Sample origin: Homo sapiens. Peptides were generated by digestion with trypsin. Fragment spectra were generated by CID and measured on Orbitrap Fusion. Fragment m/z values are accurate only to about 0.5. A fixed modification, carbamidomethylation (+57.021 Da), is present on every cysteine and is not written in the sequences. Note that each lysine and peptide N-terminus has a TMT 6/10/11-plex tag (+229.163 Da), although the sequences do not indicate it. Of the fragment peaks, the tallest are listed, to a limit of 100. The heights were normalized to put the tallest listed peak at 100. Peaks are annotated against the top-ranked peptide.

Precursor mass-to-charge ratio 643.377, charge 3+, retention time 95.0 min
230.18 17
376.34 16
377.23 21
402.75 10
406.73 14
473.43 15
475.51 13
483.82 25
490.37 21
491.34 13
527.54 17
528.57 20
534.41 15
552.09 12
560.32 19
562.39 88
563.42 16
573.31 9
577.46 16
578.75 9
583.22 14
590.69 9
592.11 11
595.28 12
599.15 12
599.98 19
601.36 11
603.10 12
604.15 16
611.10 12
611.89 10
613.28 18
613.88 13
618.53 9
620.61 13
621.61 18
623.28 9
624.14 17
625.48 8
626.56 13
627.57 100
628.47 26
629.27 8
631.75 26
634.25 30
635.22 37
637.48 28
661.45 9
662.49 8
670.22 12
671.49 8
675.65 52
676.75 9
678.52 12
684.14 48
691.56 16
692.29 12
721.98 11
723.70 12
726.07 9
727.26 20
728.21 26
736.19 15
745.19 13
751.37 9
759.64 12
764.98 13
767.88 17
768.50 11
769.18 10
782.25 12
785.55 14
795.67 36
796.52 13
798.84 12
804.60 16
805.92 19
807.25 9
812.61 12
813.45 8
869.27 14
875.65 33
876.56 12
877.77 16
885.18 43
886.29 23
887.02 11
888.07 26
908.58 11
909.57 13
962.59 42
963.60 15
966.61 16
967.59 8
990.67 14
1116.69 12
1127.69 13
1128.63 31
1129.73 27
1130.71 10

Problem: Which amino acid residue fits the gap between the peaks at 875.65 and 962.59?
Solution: The residue mass of serine (S) is 87.03, which matches the gap of 86.94.

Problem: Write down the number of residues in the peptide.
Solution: The peptide is 15 residues long.

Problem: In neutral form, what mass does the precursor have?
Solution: That works out to 1927.109 Da: (m/z − 1.00728) × 3.

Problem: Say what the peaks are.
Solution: 376.34 [y1 or a2]; 475.51 [y2]; 483.82 [y7^2+]; 527.54 [y8^2+]; 562.39 [y3]; 563.42 [y3 13C]; 627.57 [b11^2+]; 675.65 [y4]; 676.75 [y4 13C]; 684.14 [b12^2+]; 691.56 [b5]; 804.60 [b6]; 812.61 [y5]; 875.65 [b7]; 876.56 [b7 13C]; 962.59 [b8]; 963.60 [b8 13C]; 966.61 [y7]; 967.59 [y7 13C]; 1116.69 [b10]

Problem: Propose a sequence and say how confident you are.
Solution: SSSSLLASPGHISVK
Certainty: firm